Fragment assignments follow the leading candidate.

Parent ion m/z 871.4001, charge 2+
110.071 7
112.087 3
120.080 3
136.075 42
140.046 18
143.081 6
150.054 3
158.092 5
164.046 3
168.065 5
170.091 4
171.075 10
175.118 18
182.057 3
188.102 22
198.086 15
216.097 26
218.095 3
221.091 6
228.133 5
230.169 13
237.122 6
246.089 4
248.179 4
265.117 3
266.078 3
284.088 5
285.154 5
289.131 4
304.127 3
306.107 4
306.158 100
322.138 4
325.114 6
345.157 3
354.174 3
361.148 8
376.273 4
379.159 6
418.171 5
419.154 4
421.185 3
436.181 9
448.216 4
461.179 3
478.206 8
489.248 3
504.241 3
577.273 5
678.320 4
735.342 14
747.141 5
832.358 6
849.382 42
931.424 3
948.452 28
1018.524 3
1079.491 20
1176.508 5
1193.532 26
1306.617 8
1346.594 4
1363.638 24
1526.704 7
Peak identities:
y1+	175.12
y2+	306.16
y3+	421.19
y4+	478.21
y5+	577.27
y6+	678.32
y7+	735.34
y8+	849.38
y9+	948.45
y10+	1079.49
y11+	1193.53
y12+	1306.62
y13+	1363.64
y14+	1526.70
b2+	216.10
b3+	379.16
b4+	436.18
y1-NH3+	158.09
y2-NH3+	289.13
y4-NH3+	461.18
y8-NH3+	832.36
y9-NH3+	931.42
y11-NH3+	1176.51
b2-H2O+	198.09
b3-H2O+	361.15
b4-H2O+	418.17
b4-NH3+	419.15
a2+	188.10
internal NM-CO	218.10
internal YG	221.09
internal LN	228.13
internal TY-CO	237.12
internal NM	246.09
internal TY	265.12
internal GLN	285.15
internal TYG-H2O	304.13
internal TYG	322.14
internal NMV	345.16
internal YGLN	448.22
Imm-R-NH3	112.09
Imm-Y	136.08
First choice: NTYGLNMVNGTVGDMR
P(correct): 0.99
Mods: none
Monoisotopic mass: 1740.7923 Da
Order not fixed by the main ion series: N1-T2

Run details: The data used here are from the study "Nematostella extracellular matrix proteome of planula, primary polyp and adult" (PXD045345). The sample was taken from Nematostella vectensis. Conditions of this sample: material: decellularized mesoglea (extracellular matrix). Digestion protease: trypsin. Data acquired on Q Exactive.